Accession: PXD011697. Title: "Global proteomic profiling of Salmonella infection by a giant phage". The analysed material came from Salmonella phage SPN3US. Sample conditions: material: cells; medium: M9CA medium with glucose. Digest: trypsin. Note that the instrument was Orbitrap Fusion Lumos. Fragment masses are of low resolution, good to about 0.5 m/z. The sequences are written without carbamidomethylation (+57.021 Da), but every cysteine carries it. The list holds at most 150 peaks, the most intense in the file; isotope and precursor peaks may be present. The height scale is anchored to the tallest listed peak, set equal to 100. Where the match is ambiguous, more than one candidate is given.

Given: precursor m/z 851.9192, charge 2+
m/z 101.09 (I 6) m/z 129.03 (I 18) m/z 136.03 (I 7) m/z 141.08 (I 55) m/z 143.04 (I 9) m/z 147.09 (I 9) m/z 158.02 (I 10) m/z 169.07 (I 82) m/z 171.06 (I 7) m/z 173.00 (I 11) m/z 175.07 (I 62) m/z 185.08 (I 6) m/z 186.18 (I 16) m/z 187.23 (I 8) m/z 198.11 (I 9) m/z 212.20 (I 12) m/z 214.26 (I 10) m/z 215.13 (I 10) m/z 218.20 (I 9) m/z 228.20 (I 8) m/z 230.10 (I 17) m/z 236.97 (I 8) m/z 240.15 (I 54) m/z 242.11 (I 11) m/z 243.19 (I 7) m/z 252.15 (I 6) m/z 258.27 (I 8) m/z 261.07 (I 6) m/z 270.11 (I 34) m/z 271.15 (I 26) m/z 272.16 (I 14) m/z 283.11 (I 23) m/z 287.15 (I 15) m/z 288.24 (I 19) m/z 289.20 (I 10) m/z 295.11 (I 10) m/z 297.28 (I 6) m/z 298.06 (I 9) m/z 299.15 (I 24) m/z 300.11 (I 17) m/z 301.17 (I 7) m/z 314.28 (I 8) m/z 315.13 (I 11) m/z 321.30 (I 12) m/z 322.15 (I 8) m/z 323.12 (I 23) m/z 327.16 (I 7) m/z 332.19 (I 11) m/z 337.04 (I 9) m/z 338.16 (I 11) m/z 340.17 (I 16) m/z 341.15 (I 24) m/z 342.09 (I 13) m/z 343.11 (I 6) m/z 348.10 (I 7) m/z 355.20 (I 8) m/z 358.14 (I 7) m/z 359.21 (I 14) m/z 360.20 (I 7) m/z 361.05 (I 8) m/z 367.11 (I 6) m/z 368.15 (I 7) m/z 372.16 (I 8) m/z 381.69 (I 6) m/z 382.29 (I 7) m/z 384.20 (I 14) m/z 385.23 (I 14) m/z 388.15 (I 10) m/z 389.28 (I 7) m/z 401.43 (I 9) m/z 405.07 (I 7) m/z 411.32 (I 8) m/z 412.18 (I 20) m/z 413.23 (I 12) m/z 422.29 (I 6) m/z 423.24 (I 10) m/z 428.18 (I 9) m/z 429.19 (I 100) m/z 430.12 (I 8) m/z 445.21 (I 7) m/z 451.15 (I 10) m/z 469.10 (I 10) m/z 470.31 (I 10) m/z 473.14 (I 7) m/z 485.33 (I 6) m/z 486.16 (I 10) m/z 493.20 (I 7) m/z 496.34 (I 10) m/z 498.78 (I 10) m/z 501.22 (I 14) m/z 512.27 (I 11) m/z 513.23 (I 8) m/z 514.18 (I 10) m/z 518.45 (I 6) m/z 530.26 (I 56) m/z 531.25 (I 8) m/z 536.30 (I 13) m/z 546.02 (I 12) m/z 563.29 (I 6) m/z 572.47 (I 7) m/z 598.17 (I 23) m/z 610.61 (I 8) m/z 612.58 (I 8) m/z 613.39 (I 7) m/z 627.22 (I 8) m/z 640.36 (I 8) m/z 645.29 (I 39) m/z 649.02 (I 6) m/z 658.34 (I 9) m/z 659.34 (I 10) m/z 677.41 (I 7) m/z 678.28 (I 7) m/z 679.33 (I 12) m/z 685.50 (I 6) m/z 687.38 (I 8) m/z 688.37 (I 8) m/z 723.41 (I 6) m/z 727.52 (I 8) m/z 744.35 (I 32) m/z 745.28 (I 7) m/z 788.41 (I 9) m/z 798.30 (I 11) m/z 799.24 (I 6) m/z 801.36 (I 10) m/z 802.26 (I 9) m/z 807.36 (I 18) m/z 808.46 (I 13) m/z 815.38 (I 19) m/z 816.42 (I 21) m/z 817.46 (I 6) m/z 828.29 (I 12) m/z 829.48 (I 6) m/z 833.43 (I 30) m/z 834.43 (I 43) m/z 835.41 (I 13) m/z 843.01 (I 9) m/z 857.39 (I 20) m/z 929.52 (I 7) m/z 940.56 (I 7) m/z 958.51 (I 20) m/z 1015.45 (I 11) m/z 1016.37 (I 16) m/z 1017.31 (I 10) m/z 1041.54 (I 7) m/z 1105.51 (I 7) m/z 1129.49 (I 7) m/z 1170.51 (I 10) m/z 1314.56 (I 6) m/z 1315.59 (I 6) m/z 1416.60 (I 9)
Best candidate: [+26.0157]-AAATQEM[+15.9949]TLVDTPNAK (confidence 85%) / something unlisted (confidence 15%)
Intensity explained: 36%
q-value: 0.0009
Peak assignments: 129.03 y1-H2O | 141.08 a2 | 147.09 y1 | 169.07 b2 | 212.20 a3 | 218.20 y2 | 240.15 b3 | 315.13 y3-NH3 | 323.12 b4-H2O | 332.19 y3 | 341.15 b4 | 412.18 y4-NH3 | 429.19 y4 | 430.12 y4 isotope | 451.15 b5-H2O | 469.10 b5 | 512.27 y5-H2O | 530.26 y5 | 531.25 y5 isotope | 598.17 b6 | 627.22 y6-H2O | 645.29 y6 | 744.35 y7 | 745.28 b7 | 828.29 b8-H2O | 829.48 b8-H2O isotope | 843.01 p-H2O++ | 857.39 y8 | 940.56 y9-H2O | 958.51 y9 | 1041.54 b10-NH3 | 1105.51 y10